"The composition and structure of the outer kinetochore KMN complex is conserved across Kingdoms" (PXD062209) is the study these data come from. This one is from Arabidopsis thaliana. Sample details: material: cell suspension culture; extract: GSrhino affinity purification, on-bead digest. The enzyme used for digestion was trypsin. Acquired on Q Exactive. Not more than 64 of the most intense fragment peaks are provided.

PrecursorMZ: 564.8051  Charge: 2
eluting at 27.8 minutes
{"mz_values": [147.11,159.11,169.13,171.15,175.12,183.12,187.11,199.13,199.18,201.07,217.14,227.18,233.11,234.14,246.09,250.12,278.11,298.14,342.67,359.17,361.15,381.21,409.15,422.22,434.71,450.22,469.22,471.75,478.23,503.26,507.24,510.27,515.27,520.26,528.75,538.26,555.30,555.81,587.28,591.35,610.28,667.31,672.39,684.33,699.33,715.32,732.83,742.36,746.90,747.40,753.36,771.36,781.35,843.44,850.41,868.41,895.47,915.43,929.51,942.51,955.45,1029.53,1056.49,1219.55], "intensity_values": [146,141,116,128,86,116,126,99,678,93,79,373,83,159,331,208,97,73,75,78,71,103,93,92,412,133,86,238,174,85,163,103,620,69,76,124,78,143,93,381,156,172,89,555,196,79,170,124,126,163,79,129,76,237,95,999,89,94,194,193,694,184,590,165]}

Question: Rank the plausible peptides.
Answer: VSVDHPIFSK
Posterior probability: 99%

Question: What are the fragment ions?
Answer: 147.11 [y1], 159.11 [a2], 187.11 [b2], 234.14 [y2], 381.21 [y3], 422.22 [y7^2], 471.75 [y8^2], 510.27 [a5], 515.27 [y9^2], 520.26 [b5-H2O], 538.26 [b5], 555.81 [prec-H2O^2], 591.35 [y5], 843.44 [y7], 895.47 [b8], 942.51 [y8], 1029.53 [y9]

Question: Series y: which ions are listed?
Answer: y1, y2, y3, y5, y7, y8 and y9.